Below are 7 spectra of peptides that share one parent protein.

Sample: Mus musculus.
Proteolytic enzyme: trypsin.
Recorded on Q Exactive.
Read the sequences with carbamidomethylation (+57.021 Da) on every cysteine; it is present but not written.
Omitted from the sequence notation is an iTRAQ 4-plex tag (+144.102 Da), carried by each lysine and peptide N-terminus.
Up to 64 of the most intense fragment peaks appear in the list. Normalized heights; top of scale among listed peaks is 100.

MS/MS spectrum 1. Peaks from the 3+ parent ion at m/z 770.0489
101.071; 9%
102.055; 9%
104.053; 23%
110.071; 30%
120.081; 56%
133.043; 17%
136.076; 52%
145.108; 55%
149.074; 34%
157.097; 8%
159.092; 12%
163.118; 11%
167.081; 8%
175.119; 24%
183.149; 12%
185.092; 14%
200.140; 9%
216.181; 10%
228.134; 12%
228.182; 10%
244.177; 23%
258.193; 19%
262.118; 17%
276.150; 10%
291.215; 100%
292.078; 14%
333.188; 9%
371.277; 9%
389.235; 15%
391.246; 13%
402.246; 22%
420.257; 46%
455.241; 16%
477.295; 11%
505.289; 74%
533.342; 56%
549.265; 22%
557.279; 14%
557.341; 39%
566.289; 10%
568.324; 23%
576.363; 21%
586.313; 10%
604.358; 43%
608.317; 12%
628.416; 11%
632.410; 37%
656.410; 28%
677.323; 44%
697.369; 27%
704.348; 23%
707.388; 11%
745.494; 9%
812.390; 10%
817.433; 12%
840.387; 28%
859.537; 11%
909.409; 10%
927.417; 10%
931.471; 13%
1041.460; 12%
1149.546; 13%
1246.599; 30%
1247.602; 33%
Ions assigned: 291.215: y1 +K, 420.257: y2 +E, 533.342: y3 +L, 632.410: y4 +V, 745.494: y5 +L, 859.537: y6 +N, 276.150: b1 +M, 389.235: b2 +L, 549.265: b3 +C, 677.323: b4 +Q, 840.387: b5 +Y, 927.417: b6 +S, 1041.460: b7 +N, 402.246: y2-H2O, 909.409: b6-H2O, 812.390: a5, 101.071: immonium Q, 102.055: immonium E, 104.053: immonium M, 120.081: immonium F, 133.043: immonium C(cam), 136.076: immonium Y, 145.108: cleaved tag
Peptide: MLCQYSNCTFNLVLEK
Match confidence: confident, 99%

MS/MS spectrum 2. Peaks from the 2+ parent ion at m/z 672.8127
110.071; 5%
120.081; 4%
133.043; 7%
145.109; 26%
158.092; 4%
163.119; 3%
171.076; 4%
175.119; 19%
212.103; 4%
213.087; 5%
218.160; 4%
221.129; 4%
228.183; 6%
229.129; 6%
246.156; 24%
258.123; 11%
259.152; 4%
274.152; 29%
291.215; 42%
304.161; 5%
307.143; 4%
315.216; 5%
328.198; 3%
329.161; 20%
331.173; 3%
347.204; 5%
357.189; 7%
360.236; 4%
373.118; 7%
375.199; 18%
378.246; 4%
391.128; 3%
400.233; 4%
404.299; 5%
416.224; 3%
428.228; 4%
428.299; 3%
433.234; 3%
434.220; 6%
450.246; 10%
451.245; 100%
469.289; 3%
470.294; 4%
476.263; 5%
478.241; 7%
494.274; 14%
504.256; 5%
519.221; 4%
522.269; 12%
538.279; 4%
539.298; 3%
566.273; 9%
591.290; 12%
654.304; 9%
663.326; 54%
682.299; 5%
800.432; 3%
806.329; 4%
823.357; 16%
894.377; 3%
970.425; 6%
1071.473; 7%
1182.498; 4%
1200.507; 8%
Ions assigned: 291.215: y1 +K, 451.245: y2 +C, 566.273: y3 +D, 663.326: y4 +P, 823.357: y5 +C, 970.425: y6 +F, 1071.473: y7 +T, 274.152: b1 +E, 375.199: b2 +T, 522.269: b3 +F, 682.299: b4 +C, 894.377: b6 +PD, 433.234: y2-H2O, 434.220: y2-NH3, 806.329: y5-NH3, 357.189: b2-H2O, 504.256: b3-H2O, 246.156: a1, 347.204: a2, 494.274: a3, 654.304: a4, 213.087: internal-PD, 373.118: internal-CPD, 120.081: immonium F, 133.043: immonium C(cam), 145.109: cleaved tag
Peptide: ETFCPDCK
Match confidence: confident, 99%

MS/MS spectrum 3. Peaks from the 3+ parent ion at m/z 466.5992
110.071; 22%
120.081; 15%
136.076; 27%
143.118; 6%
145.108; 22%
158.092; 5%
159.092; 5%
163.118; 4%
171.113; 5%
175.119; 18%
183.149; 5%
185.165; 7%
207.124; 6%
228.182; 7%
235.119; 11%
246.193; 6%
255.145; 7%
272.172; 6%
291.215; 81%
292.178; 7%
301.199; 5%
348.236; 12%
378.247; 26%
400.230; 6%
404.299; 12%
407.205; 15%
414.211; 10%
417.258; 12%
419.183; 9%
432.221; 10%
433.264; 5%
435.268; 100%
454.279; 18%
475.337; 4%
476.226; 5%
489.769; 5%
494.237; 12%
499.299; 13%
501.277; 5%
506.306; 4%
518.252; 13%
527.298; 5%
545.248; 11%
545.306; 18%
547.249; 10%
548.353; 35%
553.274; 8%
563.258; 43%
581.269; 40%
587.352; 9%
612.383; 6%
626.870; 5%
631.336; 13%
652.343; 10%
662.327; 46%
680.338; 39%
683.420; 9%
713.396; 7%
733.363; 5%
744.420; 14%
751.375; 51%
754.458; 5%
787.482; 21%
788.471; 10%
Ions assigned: 291.215: y1 +K, 378.247: y2 +S, 435.268: y3 +G, 548.353: y4 +L, 292.178: b1 +F, 407.205: b2 +D, 494.237: b3 +S, 581.269: b4 +S, 680.338: b5 +V, 751.375: b6 +A, 417.258: y3-H2O, 476.226: b3-H2O, 563.258: b4-H2O, 662.327: b5-H2O, 733.363: b6-H2O, 553.274: a4, 652.343: a5, 143.118: internal-VA-CO, 171.113: internal-VA, 120.081: immonium F, 145.108: cleaved tag
Peptide: FDSSVAVLGSK
Match confidence: confident, 99%

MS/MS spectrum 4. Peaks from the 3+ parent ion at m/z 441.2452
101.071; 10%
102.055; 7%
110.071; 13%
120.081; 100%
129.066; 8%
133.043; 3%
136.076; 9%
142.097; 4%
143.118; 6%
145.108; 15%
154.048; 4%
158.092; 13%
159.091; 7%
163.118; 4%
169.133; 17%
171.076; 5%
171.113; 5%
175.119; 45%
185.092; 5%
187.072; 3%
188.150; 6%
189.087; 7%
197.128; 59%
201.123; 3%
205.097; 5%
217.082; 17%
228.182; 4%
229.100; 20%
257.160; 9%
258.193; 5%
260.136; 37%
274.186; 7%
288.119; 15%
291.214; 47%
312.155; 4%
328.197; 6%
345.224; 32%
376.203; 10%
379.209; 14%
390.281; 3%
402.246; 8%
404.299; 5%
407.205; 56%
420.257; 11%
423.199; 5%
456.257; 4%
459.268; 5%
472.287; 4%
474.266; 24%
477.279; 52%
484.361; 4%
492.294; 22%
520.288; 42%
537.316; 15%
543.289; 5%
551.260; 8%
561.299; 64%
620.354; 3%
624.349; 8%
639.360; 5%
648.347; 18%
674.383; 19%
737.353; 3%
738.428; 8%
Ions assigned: 175.119: y1 +R, 274.186: y2 +V, 345.224: y3 +A, 474.266: y4 +E, 561.299: y5 +S, 674.383: y6 +I, 260.136: b1 +D, 407.205: b2 +F, 520.288: b3 +L, 648.347: b4 +Q, 158.092: y1-NH3, 257.160: y2-NH3, 328.197: y3-NH3, 456.257: y4-H2O, 543.289: y5-H2O, 379.209: a2, 492.294: a3, 620.354: a4, 143.118: internal-AV-CO, 171.113: internal-AV, 189.087: internal-SE-CO, 201.123: internal-IS, 217.082: internal-SE, 288.119: internal-SEA, 101.071: immonium Q, 102.055: immonium E, 120.081: immonium F, 145.108: cleaved tag
Peptide: DFLQISEAVR
Match confidence: confident, 99%

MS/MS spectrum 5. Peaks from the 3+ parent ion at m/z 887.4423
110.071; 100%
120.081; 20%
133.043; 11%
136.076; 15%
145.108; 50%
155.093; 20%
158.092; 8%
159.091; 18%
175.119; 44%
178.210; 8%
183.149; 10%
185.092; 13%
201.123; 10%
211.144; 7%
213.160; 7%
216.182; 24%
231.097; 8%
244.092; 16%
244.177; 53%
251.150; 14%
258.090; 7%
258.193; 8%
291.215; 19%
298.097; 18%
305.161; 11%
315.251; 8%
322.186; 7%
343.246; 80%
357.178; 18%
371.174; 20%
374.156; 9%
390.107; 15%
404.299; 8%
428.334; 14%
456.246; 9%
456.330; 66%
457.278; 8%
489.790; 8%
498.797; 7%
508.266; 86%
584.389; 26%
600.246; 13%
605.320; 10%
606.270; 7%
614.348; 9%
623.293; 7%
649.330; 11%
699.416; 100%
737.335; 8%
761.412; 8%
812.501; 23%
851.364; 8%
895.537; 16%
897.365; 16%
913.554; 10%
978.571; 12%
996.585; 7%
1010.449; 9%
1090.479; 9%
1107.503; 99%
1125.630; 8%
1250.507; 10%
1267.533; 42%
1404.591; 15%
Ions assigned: 175.119: y1 +R, 322.186: y2 +F, 508.266: y3 +W, 623.293: y4 +D, 737.335: y5 +N, 897.365: y6 +C, 1010.449: y7 +L, 1107.503: y8 +P, 1267.533: y9 +C, 1404.591: y10 +H, 244.177: b1 +V, 343.246: b2 +V, 456.330: b3 +I, 584.389: b4 +Q, 699.416: b5 +D, 812.501: b6 +L, 913.554: b7 +T, 158.092: y1-NH3, 305.161: y2-NH3, 606.270: y4-NH3, 1090.479: y8-NH3, 1250.507: y9-NH3, 895.537: b7-H2O, 996.585: b8-H2O, 1125.630: b9-H2O, 216.182: a1, 315.251: a2, 428.334: a3, 183.149: internal-PL-CO, 211.144: internal-PL, 213.160: internal-VI, 231.097: internal-TE, 244.092: internal-QD, 251.150: internal-LH, 258.090: internal-CP, 298.097: internal-HC, 357.178: internal-IQD, 371.174: internal-CPL, 390.107: internal-CND, 456.246: internal-VIQD, 600.246: internal-PLCND, 110.071: immonium H, 120.081: immonium F, 133.043: immonium C(cam), 159.091: immonium W, 145.108: cleaved tag
Peptide: VVIQDLTTELHCPLCNDWFR
Match confidence: confident, 99%

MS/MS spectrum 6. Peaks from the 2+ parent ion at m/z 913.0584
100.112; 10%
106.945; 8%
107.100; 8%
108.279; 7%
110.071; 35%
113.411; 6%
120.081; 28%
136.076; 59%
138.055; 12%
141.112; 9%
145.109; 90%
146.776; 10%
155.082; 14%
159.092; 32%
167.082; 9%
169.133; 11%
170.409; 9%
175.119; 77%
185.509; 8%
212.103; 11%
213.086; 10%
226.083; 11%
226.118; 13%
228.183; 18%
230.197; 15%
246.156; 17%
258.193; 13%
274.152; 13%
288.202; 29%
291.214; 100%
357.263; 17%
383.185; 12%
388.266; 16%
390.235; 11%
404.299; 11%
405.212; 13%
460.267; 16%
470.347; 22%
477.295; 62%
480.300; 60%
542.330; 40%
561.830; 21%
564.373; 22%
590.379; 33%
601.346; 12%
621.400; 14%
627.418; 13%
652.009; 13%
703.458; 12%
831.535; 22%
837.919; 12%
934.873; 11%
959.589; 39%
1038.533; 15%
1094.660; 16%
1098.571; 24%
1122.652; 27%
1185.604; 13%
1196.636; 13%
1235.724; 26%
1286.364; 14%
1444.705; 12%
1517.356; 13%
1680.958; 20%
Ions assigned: 291.214: y1 +K, 477.295: y2 +W, 590.379: y3 +I, 703.458: y4 +I, 564.373: b2 +FK, 621.400: b3 +G, 831.535: b5 +PI, 959.589: b6 +Q, 480.300: b6(2+), 1122.652: b7 +Y, 561.830: b7(2+), 1235.724: b8 +I, 460.267: y2-NH3, 1094.660: a7, 155.082: internal-GP, 390.235: internal-YII, 405.212: internal-IQY, 120.081: immonium F, 136.076: immonium Y, 159.092: immonium W, 145.109: cleaved tag
Peptide: FKGPIQYIIWK
Match confidence: confident, 99%

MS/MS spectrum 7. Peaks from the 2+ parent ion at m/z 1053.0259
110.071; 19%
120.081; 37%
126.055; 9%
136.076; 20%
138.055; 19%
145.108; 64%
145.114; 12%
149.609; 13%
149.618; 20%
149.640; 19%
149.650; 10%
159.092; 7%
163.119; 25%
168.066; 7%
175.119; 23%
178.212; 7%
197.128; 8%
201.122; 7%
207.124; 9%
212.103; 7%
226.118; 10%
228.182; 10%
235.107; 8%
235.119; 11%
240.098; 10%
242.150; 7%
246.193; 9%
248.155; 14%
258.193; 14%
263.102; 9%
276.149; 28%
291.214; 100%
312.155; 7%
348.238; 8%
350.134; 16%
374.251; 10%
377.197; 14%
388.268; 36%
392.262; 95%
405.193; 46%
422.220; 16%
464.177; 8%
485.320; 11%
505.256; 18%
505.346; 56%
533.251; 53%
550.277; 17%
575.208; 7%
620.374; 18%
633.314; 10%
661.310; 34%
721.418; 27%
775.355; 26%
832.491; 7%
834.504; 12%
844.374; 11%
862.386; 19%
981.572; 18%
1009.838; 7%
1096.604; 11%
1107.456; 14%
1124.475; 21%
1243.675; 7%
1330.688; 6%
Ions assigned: 291.214: y1 +K, 392.262: y2 +T, 505.346: y3 +I, 620.374: y4 +D, 721.418: y5 +T, 834.504: y6 +L, 981.572: y7 +F, 1096.604: y8 +D, 1243.675: y9 +F, 1330.688: y10 +S, 276.149: b1 +M, 405.193: b2 +E, 533.251: b3 +Q, 661.310: b4 +Q, 775.355: b5 +N, 862.386: b6 +S, 1124.475: b8 +FD, 374.251: y2-H2O, 844.374: b6-H2O, 1107.456: b8-NH3, 248.155: a1, 377.197: a2, 505.256: a3, 633.314: a4, 235.107: internal-SF, 263.102: internal-FD, 350.134: internal-SFD, 464.177: internal-NSFD, 120.081: immonium F, 145.108: cleaved tag
Peptide: MEQQNSFDFLTDITK
Match confidence: confident, 99%

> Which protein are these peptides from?
E3 ubiquitin-protein ligase TRIM69 (Trim69, Q80X56).

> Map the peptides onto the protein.
VVIQDLTTELHCPLCNDWFR (31-50), ETFCPDCK (76-83), MLCQYSNCTFNLVLEK (84-99), DFLQISEAVR (150-159), MEQQNSFDFLTDITK (262-276), FKGPIQYIIWK (303-313), FDSSVAVLGSK (362-372).

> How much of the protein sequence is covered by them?
Covered residues: 91/500 (18%).